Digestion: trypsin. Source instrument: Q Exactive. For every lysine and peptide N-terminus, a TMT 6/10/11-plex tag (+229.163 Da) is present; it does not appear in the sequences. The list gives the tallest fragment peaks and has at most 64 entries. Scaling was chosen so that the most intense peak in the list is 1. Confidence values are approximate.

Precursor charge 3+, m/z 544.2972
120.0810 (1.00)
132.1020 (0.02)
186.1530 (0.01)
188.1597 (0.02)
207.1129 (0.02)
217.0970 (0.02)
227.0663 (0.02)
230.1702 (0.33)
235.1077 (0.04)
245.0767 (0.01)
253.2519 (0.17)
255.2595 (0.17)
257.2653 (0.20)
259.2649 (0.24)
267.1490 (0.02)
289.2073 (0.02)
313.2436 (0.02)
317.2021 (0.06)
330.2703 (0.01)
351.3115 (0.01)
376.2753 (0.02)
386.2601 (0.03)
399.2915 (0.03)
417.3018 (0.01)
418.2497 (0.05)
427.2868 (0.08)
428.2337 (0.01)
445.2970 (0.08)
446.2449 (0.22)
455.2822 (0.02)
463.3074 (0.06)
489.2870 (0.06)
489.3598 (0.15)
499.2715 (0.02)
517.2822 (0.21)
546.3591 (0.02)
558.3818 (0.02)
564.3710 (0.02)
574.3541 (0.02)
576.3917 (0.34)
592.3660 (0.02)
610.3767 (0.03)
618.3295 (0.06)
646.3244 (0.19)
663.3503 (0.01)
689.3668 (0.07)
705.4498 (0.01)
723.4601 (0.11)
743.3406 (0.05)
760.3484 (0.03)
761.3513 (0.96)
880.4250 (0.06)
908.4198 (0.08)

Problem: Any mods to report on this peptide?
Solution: None to report.

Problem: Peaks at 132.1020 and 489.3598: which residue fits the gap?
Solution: The distance between the peaks is 357.2578, which fits the residue mass of lysine (K) with a TMT 6/10/11-plex tag, 357.2579.

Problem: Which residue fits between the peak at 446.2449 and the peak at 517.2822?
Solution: The observed gap, 71.0373, agrees with the residue mass of alanine (A), 71.0371.

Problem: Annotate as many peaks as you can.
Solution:
mz,ion
120.08,imm. F
132.10,y1
207.11,int FS-CO
217.10,int FS-H2O
227.07,int ED-H2O
230.17,whole tag
235.11,int FS
245.08,int ED
289.21,a1
317.20,b1
417.30,int SK-CO
418.25,a2
427.29,int SK-H2O
428.23,b2-H2O
445.30,int SK
446.24,b2
489.29,a3
489.36,y2
499.27,b3-H2O
517.28,b3
558.38,y3-H2O
574.35,int FSK-H2O
576.39,y3
592.37,int FSK
618.33,a4
646.32,b4
705.45,y4-H2O
723.46,y4
743.34,b5-H2O
761.35,b5
880.43,a6
908.42,b6

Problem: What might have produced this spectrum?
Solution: SEAEDFFSKI
Confidence in the match: very high

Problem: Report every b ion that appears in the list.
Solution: b1, b2, b3, b4, b5 and b6.

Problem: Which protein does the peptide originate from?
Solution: Albumin-1 A (P62926, Pisum sativum), residues 109 to 118; it is shared, with other genes numbering 7.

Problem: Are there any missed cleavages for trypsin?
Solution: The count is 1, after K9.

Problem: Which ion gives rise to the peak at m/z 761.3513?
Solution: What appears at m/z 761.3513 is b5, namely the first 5 residues (SEAED), charge 1+.